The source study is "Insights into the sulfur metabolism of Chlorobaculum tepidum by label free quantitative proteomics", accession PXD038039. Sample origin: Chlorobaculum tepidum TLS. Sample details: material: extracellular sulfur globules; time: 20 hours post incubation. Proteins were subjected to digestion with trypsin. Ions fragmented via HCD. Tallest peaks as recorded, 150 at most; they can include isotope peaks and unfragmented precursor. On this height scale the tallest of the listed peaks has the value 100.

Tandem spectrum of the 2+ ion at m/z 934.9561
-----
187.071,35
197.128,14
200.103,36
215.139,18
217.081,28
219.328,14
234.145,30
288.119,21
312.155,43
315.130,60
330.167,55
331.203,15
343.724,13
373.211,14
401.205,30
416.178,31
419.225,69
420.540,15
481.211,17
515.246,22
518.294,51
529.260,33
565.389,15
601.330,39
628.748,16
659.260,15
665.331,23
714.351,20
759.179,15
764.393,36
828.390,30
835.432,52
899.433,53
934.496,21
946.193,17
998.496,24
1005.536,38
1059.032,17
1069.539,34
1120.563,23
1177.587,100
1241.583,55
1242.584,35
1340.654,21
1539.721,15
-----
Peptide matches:
#1 LTDAQVGN(deam)AVAYM(ox)VGQSK, 0.98
Modifications: deamidation on N8 and oxidation on M13; Calculated mass: 1867.8986 Da; Mass error: -0.5 ppm; Bonds covered: 13 of 17; Protein match: Cytochrome c-555 (CT0075, Q8KG93); Protein positions: 91-108; Taxon: Chlorobaculum tepidum; Stretches of unproven order: L1-T2, G7-N8, G15-Q16, S17-K18
Marked peaks: 234.15: y2 +SK, 419.23: y4 +GQ, 518.29: y5 +V, 665.33: y6 +M(ox), 828.39: y7 +Y, 899.43: y8 +A, 998.50: y9 +V, 1069.54: y10 +A, 1241.58: y12 +GN(deam), 1340.65: y13 +V, 215.14: b2 +LT, 330.17: b3 +D, 401.21: b4 +A, 529.26: b5 +Q, 601.33: y6-CH4SO, 764.39: y7-CH4SO, 835.43: y8-CH4SO, 934.50: y9-CH4SO, 1005.54: y10-CH4SO, 1120.56: y11-CH4SO, 1177.59: y12-CH4SO, 197.13: b2-H2O, 312.16: b3-H2O, 373.21: a4, 187.07: internal DA, 200.10: internal AQ, 217.08: internal TD, 288.12: internal TDA, 315.13: internal DAQ, 416.18: internal TDAQ, 481.21: internal VAYM(ox), 1242.58: y12 13C